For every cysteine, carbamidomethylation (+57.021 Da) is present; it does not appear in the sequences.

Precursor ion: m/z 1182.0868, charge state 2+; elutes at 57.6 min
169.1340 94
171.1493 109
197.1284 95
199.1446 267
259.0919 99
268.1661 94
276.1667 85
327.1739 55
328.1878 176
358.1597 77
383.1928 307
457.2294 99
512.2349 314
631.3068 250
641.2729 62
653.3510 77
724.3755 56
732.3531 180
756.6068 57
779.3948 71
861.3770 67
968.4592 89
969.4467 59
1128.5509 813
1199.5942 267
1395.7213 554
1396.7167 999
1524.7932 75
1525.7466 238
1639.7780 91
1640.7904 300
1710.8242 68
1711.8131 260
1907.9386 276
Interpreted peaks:
mz,ion
276.1667,y2 +TR
631.3068,y5 +PEE
732.3531,y6 +T
1128.5509,y10
1199.5942,y11 +A
1395.7213,y13 +PV
1639.7780,y15 +DE
1710.8242,y16 +A
199.1446,b2 +VV
328.1878,b3 +E
457.2294,b4 +E
653.3510,b6 +PV
968.4592,b9 +ADE
171.1493,a2
169.1340,int(PV-CO)
197.1284,int(PV)
259.0919,int(EE)
268.1661,int(PVA)
358.1597,int(VEE)
383.1928,int(PVAD)
512.2349,int(PVADE)
Top candidate: VVEEPVADEPVAPAVETPEETR
Reliability: 0.99
Chemical formula: C102H163N25O39

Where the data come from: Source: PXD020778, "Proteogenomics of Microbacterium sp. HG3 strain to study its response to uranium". This sample is of Microbacterium sp. origin. Sample conditions: strain: HG3. Proteins were subjected to digestion with trypsin. MS used: Q Exactive HF.